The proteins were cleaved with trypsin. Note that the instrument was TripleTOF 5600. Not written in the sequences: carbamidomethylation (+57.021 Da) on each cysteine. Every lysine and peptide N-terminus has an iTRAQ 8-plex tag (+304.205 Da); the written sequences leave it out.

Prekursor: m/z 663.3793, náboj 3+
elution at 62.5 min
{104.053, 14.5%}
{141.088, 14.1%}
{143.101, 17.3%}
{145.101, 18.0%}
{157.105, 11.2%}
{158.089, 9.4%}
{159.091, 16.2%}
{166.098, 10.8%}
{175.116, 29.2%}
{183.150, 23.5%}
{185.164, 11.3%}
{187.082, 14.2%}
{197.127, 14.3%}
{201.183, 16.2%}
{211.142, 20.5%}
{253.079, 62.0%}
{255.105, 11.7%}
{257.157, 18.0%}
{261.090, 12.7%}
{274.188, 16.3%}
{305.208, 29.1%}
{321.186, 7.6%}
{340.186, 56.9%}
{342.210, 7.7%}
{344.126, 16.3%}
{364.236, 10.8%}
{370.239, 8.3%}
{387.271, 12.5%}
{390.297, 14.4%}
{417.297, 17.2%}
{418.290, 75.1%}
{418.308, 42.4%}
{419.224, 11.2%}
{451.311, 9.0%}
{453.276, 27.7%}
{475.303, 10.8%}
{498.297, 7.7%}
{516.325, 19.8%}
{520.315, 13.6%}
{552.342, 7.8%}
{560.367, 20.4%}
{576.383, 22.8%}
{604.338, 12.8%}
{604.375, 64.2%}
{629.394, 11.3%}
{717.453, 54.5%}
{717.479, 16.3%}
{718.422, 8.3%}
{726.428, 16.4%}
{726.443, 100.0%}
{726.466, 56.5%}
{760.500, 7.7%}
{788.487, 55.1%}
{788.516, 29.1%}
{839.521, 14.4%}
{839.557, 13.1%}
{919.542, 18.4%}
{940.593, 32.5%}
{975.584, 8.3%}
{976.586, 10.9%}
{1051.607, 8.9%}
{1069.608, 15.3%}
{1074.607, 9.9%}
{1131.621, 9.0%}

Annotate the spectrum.
175.12 y1 +R
274.19 y2 +V
387.27 y3 +L
629.39 y5 +LE
726.44 y6 +P
839.52 y7 +L
940.59 y8 +T
1069.61 y9 +E
418.29 b1 +L
604.38 b2 +W
717.45 b3 +L
788.49 b4 +A
919.54 b5 +M
157.11 y1-H2O
158.09 y1-NH3
257.16 y2-NH3
370.24 y3-NH3
498.30 y4-H2O
1051.61 y9-H2O
1131.62 b7-H2O
390.30 a1
576.38 a2
211.14 int. LP
261.09 int. ME
104.05 imm M
159.09 imm W
305.21 intact tag

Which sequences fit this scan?
LWLAMETLPLELVR (almost certain, 99%)

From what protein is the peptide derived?
Vacuolar protein sorting-associated protein 26C (Ahy_B05g075351, A0A444Z112), residues 321 to 334; number of other genes with the same peptide: 3.

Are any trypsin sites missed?
None.